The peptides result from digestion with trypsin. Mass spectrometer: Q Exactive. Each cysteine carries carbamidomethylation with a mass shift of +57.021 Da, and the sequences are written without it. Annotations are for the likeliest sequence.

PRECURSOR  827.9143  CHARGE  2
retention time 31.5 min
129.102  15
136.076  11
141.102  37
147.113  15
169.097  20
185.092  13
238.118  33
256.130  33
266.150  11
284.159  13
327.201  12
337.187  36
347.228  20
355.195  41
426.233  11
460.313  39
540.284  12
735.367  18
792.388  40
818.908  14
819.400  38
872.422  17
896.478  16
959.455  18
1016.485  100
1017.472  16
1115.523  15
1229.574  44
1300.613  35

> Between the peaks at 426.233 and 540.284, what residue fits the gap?
Peak-to-peak difference 114.051; matches asparagine (N), residue mass 114.043.

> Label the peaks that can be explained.
* 1016.485 = y9
* 1229.574 = y11
* 355.195 = b4
* 792.388 = y15^2
* 460.313 = y4
* 819.400 = prec-NH3^2
* 141.102 = a2
* 337.187 = b4-H2O
* 1300.613 = y12
* 256.130 = b3
* 238.118 = b3-H2O
* 347.228 = y3
* 169.097 = b2
* 959.455 = y8
* 735.367 = y6
* 872.422 = y7
* 129.102 = y1-H2O
* 147.113 = y1
* 818.908 = prec-H2O^2
* 284.159 = internal PSV
* 185.092 = internal PS
* 327.201 = a4
* 540.284 = b6
* 266.150 = internal PSV-H2O
* 426.233 = b5

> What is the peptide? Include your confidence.
APSVANVGSHCDLSLK - 0.99

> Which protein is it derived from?
Filamin-A (FLNA, P21333), residues 2150 to 2165.

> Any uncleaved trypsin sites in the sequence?
Zero.

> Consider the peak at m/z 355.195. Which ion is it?
The peak at m/z 355.195 is the ion b4, which here means the first 4 residues (APSV), charge 1+.

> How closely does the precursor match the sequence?
Calculated m/z: 827.9145; error: -0.2 ppm.